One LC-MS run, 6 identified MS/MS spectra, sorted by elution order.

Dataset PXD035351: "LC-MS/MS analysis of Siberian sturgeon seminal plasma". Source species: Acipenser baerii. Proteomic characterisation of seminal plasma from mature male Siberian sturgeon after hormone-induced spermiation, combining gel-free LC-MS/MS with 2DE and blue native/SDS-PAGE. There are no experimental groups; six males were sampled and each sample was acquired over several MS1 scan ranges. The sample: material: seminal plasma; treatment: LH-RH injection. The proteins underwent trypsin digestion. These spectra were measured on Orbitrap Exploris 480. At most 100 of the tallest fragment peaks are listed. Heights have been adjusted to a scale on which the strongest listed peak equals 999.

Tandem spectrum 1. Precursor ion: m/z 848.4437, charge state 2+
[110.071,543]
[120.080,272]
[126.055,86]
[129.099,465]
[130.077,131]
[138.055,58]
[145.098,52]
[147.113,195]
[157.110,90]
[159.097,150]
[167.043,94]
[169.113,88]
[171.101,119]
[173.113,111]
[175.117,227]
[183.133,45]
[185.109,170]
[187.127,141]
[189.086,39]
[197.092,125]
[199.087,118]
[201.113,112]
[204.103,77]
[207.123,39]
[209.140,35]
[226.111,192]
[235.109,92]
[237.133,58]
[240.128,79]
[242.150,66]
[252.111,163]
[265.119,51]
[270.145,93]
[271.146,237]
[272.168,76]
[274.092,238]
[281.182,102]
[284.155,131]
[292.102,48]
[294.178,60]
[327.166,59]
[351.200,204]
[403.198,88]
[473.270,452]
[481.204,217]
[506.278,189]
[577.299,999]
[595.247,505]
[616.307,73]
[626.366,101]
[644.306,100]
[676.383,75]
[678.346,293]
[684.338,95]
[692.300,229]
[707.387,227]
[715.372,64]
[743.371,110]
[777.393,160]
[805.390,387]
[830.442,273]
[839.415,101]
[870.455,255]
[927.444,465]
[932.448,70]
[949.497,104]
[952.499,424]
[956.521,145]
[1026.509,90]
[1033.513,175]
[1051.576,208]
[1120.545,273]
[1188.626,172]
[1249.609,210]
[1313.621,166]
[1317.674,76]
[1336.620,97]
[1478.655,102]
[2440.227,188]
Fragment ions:
mz,ion
175.117,y1+
272.168,y2+
506.278,y4+
676.383,y6+
952.499,y8+
1051.576,y9+
1188.626,y10+
1317.674,y11+
265.119,b2+
644.306,b5+
743.371,b6+
616.307,a5+
715.372,a6+
839.415,precursor-NH3++
110.071,immonium H
120.080,immonium F
What it could be: {"YTIEHVFEAVPHPR as its M+1 isotope": "99%"}

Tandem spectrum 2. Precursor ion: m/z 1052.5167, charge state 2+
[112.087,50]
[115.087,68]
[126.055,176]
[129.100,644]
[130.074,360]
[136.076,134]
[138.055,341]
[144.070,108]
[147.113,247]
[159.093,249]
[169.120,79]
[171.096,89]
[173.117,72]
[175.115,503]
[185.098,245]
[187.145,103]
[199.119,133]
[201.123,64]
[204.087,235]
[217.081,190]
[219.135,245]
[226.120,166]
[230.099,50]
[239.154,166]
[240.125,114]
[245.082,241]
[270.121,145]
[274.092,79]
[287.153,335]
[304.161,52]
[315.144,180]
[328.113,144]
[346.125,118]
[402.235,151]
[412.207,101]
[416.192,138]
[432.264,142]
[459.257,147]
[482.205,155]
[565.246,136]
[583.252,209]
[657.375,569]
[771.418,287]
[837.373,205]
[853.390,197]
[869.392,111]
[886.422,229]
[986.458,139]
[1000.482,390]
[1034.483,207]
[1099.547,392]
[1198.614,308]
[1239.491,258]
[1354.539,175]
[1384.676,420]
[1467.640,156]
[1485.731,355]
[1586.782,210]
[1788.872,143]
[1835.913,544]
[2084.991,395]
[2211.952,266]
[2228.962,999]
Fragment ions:
mz,ion
147.113,y1+
432.264,y3+
657.375,y5+
771.418,y6+
1000.482,y8+
1099.547,y9+
1198.614,y10+
1384.676,y12+
1485.731,y13+
1586.782,y14+
1788.872,y16+
315.144,b2+
416.192,b3+
886.422,y16-NH3++
986.458,b9-H2O+
287.153,a2+
159.093,immonium W
What it could be: {"QWTTTTGEVVNDNPQWVK as its M+1 isotope": "99%"}

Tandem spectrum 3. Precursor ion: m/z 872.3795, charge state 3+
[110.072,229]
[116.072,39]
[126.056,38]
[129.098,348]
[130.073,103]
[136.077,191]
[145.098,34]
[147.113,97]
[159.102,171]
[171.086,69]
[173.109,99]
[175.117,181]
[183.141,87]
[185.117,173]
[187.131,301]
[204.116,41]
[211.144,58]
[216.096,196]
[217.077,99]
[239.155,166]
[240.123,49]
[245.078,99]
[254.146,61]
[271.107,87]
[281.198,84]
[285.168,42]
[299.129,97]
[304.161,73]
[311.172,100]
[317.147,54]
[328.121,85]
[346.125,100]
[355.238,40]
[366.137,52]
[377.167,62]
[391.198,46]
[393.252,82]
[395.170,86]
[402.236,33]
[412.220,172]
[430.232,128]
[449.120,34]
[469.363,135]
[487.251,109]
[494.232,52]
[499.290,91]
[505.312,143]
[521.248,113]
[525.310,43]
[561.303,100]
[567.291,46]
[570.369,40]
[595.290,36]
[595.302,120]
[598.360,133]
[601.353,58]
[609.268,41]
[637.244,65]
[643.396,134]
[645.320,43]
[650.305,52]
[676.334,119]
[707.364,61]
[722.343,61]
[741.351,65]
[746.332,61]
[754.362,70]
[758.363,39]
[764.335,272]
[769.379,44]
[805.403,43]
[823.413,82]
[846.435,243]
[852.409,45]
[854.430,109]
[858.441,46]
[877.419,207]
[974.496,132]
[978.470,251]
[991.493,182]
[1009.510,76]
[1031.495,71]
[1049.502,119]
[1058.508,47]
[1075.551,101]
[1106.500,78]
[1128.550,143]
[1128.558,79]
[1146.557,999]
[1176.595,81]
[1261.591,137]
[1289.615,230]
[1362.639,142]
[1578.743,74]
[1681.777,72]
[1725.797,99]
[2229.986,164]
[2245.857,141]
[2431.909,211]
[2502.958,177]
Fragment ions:
mz,ion
271.107,y2+
521.248,y4+
764.335,y6+
877.419,y7+
978.470,y8+
1049.502,y9+
1146.557,y10+
1261.591,y11+
1362.639,y12+
746.332,y13++
430.232,b4+
1031.495,y9-H2O+
1128.550,y10-H2O+
311.172,b3-H2O+
412.220,b4-H2O+
525.310,b5-H2O+
769.379,b7-H2O+
402.236,a4+
317.147,TNT internal
346.125,DET internal
110.072,immonium H
What it could be: {"LTNTIDETC[+45.9877]SETDPATINEHIDH": "99%"}

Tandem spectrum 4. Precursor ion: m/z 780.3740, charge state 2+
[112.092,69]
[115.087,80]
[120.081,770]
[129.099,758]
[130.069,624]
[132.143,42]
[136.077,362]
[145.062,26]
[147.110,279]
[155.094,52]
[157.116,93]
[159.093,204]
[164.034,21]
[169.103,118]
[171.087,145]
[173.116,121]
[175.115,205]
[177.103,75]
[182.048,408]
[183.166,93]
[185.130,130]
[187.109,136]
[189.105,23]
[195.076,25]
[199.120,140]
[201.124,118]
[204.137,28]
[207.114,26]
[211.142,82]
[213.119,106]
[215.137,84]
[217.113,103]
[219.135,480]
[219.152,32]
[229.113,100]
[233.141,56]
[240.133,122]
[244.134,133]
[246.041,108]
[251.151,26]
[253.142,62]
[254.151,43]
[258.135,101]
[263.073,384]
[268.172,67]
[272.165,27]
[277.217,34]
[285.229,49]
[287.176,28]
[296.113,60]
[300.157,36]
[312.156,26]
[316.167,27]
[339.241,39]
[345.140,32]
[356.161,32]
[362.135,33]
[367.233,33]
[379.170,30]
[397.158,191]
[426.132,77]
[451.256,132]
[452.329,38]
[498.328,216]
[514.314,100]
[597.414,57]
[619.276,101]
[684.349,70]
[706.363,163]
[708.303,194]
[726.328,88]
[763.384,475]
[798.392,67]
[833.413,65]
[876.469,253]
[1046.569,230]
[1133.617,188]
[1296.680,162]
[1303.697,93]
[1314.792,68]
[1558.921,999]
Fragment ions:
mz,ion
147.110,y1+
296.113,y2+
397.158,y3+
706.363,y6+
763.384,y7+
876.469,y8+
1046.569,y10+
1133.617,y11+
1296.680,y12+
263.073,b2+
426.132,b3+
362.135,b3-CH4SO+
619.276,b6-CH4SO+
367.233,GPLV internal
136.077,immonium Y
What it could be: {"DM[+15.9949]YSGLIGPLVTC[+45.9877]K as its M+1 isotope": "99%"}

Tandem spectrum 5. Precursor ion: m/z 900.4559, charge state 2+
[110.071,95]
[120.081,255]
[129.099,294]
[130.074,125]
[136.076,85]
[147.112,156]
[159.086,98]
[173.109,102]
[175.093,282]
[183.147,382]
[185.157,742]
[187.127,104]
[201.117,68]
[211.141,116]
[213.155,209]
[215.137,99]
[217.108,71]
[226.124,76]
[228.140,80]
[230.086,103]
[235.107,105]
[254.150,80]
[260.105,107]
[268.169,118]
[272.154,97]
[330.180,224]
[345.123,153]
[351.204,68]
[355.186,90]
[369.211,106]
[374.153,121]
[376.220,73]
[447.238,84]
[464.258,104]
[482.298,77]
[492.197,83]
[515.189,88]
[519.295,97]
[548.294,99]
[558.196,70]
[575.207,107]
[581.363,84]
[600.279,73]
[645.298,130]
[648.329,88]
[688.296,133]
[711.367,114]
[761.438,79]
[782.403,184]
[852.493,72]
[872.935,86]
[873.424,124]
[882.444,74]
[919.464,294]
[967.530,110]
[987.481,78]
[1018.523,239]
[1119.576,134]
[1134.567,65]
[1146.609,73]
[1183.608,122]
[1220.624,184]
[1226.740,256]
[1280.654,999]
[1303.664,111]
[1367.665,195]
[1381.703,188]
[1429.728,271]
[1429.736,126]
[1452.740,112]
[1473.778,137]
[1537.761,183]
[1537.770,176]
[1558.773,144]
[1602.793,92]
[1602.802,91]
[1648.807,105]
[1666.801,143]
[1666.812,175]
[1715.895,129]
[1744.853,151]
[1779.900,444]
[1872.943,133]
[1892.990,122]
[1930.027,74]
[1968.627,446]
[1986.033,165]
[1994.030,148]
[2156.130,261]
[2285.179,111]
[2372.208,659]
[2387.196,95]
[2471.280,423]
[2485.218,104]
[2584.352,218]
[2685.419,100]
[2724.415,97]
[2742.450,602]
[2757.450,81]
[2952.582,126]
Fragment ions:
mz,ion
147.112,y1+
852.493,y7+
967.530,y8+
1183.608,y10+
1280.654,y11+
1381.703,y12+
1452.740,y13+
235.107,b2+
330.180,b3-H2O+
120.081,immonium F
What it could be: {"FSLATPSEDNAFLLFK": "90%"}

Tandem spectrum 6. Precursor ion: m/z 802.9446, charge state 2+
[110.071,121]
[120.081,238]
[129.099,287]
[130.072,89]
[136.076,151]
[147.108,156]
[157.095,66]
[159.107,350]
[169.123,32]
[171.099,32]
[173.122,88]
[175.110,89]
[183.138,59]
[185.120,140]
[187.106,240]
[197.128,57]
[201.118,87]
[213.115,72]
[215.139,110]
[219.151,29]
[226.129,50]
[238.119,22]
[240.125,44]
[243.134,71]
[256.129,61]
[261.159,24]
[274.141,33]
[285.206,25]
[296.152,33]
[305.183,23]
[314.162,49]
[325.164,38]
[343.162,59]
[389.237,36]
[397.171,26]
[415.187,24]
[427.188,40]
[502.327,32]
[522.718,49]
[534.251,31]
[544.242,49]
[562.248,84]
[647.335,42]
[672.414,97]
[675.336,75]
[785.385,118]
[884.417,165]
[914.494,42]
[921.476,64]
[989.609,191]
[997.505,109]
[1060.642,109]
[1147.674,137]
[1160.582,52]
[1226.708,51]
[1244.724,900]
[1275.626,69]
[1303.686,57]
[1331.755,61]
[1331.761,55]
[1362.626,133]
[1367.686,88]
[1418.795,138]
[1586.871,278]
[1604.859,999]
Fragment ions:
mz,ion
389.237,y3+
502.327,y4+
989.609,y9+
1060.642,y10+
1147.674,y11+
1244.724,y12+
1331.755,y13+
1418.795,y14+
187.106,b2+
274.141,b3+
1226.708,y12-H2O+
256.129,b3-H2O+
343.162,b4-H2O+
120.081,immonium F
What it could be: {"SVSSPSAGFLGLLLEK": "99%"}